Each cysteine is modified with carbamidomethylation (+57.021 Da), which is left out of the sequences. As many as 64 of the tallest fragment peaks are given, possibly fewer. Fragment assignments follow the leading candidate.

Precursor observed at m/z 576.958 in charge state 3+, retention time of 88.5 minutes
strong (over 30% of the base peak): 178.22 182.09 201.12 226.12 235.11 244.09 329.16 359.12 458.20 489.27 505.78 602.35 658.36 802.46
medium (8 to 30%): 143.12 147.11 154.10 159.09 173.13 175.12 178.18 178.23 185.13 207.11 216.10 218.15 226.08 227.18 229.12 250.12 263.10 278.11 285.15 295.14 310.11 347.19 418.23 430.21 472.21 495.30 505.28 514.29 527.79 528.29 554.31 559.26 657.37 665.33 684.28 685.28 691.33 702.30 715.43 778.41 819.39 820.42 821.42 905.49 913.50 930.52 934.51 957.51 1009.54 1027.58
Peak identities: 602.35 (y6), 802.46 (y8), 489.27 (y5), 359.12 (b3), 244.09 (b2), 505.78 (y10-NH3++), 147.11 (y1), 514.29 (y10++), 715.43 (y7), 216.10 (a2), 684.28 (b6-H2O), 1027.58 (y10), 702.30 (b6), 472.21 (b4), 418.23 (y4), 226.08 (b2-H2O), 347.19 (y3), 930.52 (y9), 913.50 (y9-NH3)
Peptide matches:
  NEDITEPQSILAAAEK: 0.98
Modified residues: none
Formula: C73H121N19O29
Theoretical neutral mass: 1727.8578 Da
Matched intensity: 38%
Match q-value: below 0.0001
Taxon: Homo sapiens
Measured neutral mass: 1727.852 Da
Residues whose order the peaks leave open: N1-E2, T5-E6, A14-E15

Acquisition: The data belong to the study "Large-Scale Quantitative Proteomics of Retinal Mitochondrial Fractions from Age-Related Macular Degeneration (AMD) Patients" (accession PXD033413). The biological source of the sample is Homo sapiens. Conditions of this sample: material: retinal pigment epithelium, organelle-enriched fraction; clinical group: no AMD (Minnesota Grading System stage 1). The digesting enzyme was trypsin. The measurements were made on Orbitrap Fusion Lumos.